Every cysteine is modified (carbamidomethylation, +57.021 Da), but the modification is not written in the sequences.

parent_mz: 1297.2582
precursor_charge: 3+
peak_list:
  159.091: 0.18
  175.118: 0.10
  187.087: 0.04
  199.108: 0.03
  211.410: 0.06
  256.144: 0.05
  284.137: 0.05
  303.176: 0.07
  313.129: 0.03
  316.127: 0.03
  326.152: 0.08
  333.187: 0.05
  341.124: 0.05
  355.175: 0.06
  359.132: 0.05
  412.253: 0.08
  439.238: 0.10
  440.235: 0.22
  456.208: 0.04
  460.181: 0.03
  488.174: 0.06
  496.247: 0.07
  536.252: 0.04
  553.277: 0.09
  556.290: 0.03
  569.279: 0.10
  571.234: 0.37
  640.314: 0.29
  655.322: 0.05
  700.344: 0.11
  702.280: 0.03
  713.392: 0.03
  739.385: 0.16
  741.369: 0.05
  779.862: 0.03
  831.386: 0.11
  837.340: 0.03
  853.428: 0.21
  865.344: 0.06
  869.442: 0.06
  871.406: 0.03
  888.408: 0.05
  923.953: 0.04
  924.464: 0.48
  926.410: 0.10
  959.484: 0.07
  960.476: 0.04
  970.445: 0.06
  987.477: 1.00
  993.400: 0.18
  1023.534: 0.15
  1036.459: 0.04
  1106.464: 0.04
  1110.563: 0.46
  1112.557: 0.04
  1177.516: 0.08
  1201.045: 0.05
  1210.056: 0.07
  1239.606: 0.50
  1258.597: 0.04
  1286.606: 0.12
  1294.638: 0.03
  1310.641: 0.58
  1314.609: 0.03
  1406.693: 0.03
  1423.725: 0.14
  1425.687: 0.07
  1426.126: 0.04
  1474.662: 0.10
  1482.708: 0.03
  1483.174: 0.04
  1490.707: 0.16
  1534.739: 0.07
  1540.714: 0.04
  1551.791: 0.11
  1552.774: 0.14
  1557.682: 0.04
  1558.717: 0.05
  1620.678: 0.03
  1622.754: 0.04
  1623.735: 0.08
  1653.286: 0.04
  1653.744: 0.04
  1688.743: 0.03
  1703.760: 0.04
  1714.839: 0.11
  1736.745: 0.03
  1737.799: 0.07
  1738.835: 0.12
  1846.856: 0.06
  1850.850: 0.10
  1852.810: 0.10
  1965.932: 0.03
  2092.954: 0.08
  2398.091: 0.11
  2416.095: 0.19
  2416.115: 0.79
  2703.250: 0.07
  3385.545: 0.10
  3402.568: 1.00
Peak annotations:
* 175.12 = y1 +R
* 303.18 = y2 +Q
* 440.24 = y3 +H
* 569.28 = y4 +E
* 640.31 = y5 +A
* 739.39 = y6 +V
* 853.43 = y7 +N
* 924.46 = y8 +A
* 1023.53 = y9 +V
* 1110.56 = y10 +S
* 1239.61 = y11 +E
* 1310.64 = y12 +A
* 1423.73 = y13 +L
* 1551.79 = y14 +Q
* 1714.84 = y15 +Y
* 2416.12 = y21
* 1286.61 = y23^2 +GV
* 2703.25 = y24 +M
* 1653.29 = y29^2
* 3402.57 = y30 +P
* 359.13 = b3 +N[Deamidated]GW
* 488.17 = b4 +E
* 926.41 = b8
* 1474.66 = b13
* 1406.69 = y13-NH3
* 2398.09 = y21-H2O
* 3385.55 = y30-NH3
* 1850.85 = y32-NH3^2
* 341.12 = b3-H2O
* 460.18 = a4
* 199.11 = int PT
* 316.13 = int WE
* 326.15 = int PPM
* 439.24 = int PPML
* 456.21 = int PTEQ
* 536.25 = int MYQL
* 553.28 = int PPMLN
* 571.23 = int PTEQD
* 700.34 = int PPMLNF
* 702.28 = int PTEQDM
* 159.09 = W immonium
Proposed sequence: N[Deamidated]GWEPPMLNFMGVPTEQDMYQLAESVANVAEHQR
Probability correct: 0.90
Formula: C169H253N45O55S3 | Calculated monoisotopic mass: 3888.7546 Da | Precursor error: -0.5 ppm | Matched intensity: 63% | Cleavages seen: 22 of 33 | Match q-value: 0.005 | Measured neutral mass: 3888.753 Da | Residues whose order the peaks leave open: N1-W3, P6-L8, N9-F10, G12-V13, P14-M19

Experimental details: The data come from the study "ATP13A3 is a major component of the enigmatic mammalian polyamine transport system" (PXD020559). The sample originates from Cricetulus griseus. Experimental condition: strain: CHO cells; material: cells; extract: membrane fraction. The enzyme used for digestion was trypsin. MS used: Q Exactive HF. The software merged each recognised isotope cluster into one peak at charge 1.